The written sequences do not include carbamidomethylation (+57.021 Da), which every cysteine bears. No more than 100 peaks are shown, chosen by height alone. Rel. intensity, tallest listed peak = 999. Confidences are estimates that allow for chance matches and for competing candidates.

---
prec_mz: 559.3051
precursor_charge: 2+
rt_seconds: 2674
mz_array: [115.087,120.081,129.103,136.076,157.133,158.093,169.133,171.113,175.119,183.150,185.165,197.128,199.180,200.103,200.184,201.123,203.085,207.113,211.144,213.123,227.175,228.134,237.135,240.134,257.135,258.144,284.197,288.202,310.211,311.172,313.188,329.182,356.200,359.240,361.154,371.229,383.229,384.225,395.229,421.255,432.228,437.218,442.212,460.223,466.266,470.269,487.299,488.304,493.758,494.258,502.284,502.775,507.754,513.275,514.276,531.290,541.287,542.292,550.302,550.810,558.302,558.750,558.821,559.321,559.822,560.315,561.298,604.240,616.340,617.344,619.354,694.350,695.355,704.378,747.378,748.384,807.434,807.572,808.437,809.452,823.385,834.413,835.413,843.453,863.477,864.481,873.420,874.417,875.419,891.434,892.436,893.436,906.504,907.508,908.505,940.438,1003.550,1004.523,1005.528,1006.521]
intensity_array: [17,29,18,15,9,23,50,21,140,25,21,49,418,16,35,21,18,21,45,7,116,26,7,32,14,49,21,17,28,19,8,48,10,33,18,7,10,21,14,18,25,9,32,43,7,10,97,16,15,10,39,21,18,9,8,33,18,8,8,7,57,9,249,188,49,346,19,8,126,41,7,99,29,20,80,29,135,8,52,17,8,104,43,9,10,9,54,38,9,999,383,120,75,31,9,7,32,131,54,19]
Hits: {"LLGSMEQALR": "99%"}
Mods: none; Molecular formula: C47H84N14O15S; Calculated monoisotopic mass: 1116.5961 Da; Precursor error: -0.4 ppm; Explained intensity: 59%; Cleavages seen: 9 of 9
Identified fragments:
y1-NH3 158.093
int(LG) 171.113
y1 175.119
a2 199.180
int(QA) 200.103
a2 iso1 200.184
b2 227.175
int(LGS-H2O) 240.134
int(LGS) 258.144
b3 284.197
y2 288.202
int(QAL) 313.188
y3 359.240
b4 371.229
y8-H2O^2+ 437.218
y4-NH3 470.269
y4 487.299
y4 iso1 488.304
y9-H2O^2+ 493.758
y9-H2O^2+ iso1 494.258
p-H2O^2+ 550.302
y5 616.340
y5 iso1 617.344
y6 747.378
y6 iso1 748.384
y7 834.413
y7 iso1 835.413
y8-H2O 873.420
y8-H2O iso1 874.417
y8-H2O iso2 875.419
y8 891.434
y8 iso1 892.436
y8 iso2 893.436
y9 1004.523
y9 iso1 1005.528

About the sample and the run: Sample organism: Homo sapiens. Fragmented using HCD.